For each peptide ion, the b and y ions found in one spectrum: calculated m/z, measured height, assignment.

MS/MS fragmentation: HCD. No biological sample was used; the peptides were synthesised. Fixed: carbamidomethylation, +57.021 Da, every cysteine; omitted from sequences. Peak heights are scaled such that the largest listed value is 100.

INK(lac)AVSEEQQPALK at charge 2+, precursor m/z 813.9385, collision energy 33
428.287 <100> [y4]
1029.521 <81> [y9]
428.250 <73> [b3]
1128.589 <51> [y10]
1199.627 <42> [y11]
499.287 <17> [b4]
228.134 <15> [b2]
813.446 <14> [y7]
942.489 <13> [y8]
147.113 <10> [y1]
260.197 <9> [y2]
943.473 <7> [b8]
598.356 <7> [b5]
556.345 <6> [y5]
1399.743 <6> [y12]
684.404 <6> [y6]
331.234 <4> [y3]
700.375 <1> [y12++]

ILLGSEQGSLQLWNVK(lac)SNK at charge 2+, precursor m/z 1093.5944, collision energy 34
548.304 <100> [y4]
227.175 <97> [b2]
761.415 <73> [y6]
348.188 <66> [y3]
947.495 <65> [y7]
147.113 <48> [y1]
647.372 <40> [y5]
1060.579 <39> [y8]
261.156 <36> [y2]
1445.775 <33> [y12]
1188.637 <32> [y9]
1020.542 <22> [b18++]
980.510 <13> [y17++]

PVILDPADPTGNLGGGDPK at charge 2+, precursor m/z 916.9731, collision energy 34
197.128 <100> [b2]
310.213 <58> [b3]
1012.506 <47> [y11]
244.166 <38> [y2]
1295.623 <36> [y14]
538.324 <27> [b5]
423.297 <10> [b4]
530.257 <9> [y6]
147.113 <8> [y1]
1410.650 <7> [y15]
643.341 <6> [y7]
814.405 <5> [y9]
1127.533 <5> [y12]
648.315 <4> [y14++]
821.440 <4> [b8]
1523.734 <4> [y16]
1198.570 <3> [y13]
757.384 <3> [y8]
473.235 <3> [y5]
416.214 <2> [y4]
915.453 <2> [y10]
1076.562 <1> [b11]
706.413 <1> [b7]
1303.689 <1> [b13]

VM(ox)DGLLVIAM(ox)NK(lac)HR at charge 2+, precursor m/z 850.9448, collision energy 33
175.119 <100> [y1]
957.493 <87> [y7]
844.409 <54> [y6]
1056.562 <53> [y8]
1169.646 <45> [y9]
419.159 <33> [b4]
362.138 <25> [b3]
532.244 <24> [b5]
645.328 <23> [b6]
1454.778 <21> [y12]
773.372 <21> [y5]
670.379 <20> [y11++]
247.111 <17> [b2]
512.294 <17> [y3]

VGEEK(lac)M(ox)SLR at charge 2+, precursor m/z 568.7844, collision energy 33
1037.493 <100> [y8]
175.119 <78> [y1]
522.270 <61> [y4]
851.429 <54> [y6]
722.387 <50> [y5]
375.235 <46> [y3]
288.203 <44> [y2]
157.097 <43> [b2]
980.472 <30> [y7]
286.140 <21> [b3]
361.697 <13> [y5++]
519.250 <13> [y8++]
481.729 <12> [b8++]
415.182 <7> [b4]
426.218 <6> [y6++]
962.450 <4> [b8]
490.740 <4> [y7++]
615.298 <2> [b5]

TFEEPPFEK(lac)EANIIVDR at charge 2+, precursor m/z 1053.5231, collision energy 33
800.422 <100> [y13++]
175.119 <42> [y1]
1599.838 <40> [y13]
249.123 <29> [b2]
1502.785 <27> [y12]
1129.621 <20> [y9]
929.505 <20> [y8]
1258.664 <19> [y10]
751.896 <16> [y12++]
1405.732 <14> [y11]
389.214 <11> [y3]
502.298 <10> [y4]
701.314 <9> [b6]
615.382 <9> [y5]

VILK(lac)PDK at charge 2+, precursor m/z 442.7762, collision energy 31
359.193 <100> [y3]
672.393 <73> [y5]
213.160 <34> [b2]
559.309 <24> [y4]
785.477 <18> [y6]
147.113 <16> [y1]
336.700 <5> [y5++]
262.140 <4> [y2]
326.244 <2> [b3]
526.360 <1> [b4]
312.210 <1> [b5++]

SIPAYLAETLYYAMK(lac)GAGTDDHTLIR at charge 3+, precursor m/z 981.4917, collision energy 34
1155.575 <100> [y11]
1027.517 <42> [y9]
639.394 <40> [y5]
1355.691 <33> [y12]
1557.769 <26> [y14]
1486.732 <24> [y13]
1098.554 <21> [y10]
754.421 <19> [y6]
1720.832 <17> [y15]
175.119 <14> [y1]
678.349 <10> [y12++]
514.262 <10> [y9++]
1883.896 <9> [y16]
869.448 <9> [y7]
201.123 <8> [b2]
578.291 <8> [y11++]
502.335 <7> [y4]
401.287 <7> [y3]
970.495 <7> [y8]
942.451 <6> [y16++]
1149.557 <6> [y20++]
860.920 <6> [y15++]
743.870 <6> [y13++]
288.203 <6> [y2]
779.388 <4> [y14++]
369.213 <4> [b4]
298.176 <3> [b3]
549.781 <3> [y10++]
1049.517 <3> [y18++]
1114.039 <3> [y19++]
320.200 <3> [y5++]
532.277 <3> [b5]
998.993 <2> [y17++]
1996.980 <2> [y17]
1371.676 <2> [y24++]
1287.631 <2> [y22++]
485.751 <2> [y8++]

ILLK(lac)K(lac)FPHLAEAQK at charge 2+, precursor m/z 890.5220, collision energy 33
893.484 <100> [y8]
227.175 <60> [b2]
1040.552 <53> [y9]
1240.668 <50> [y10]
1440.785 <26> [y11]
1553.869 <25> [y12]
147.113 <25> [y1]
796.431 <12> [y7]
346.208 <12> [y3]
546.288 <11> [y5]
340.259 <9> [b3]
833.980 <9> [y13++]
659.372 <8> [y6]

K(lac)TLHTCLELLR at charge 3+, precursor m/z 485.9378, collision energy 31
175.119 <100> [y1]
530.330 <77> [y4]
401.287 <56> [y3]
288.203 <49> [y2]
643.414 <40> [y5]
552.314 <19> [b4]
327.184 <14> [b5++]
653.362 <12> [b5]
302.171 <11> [b2]
415.255 <9> [b3]
276.661 <3> [b4++]
926.476 <3> [b7]
813.392 <2> [b6]
1041.551 <1> [y8]
904.492 <1> [y7]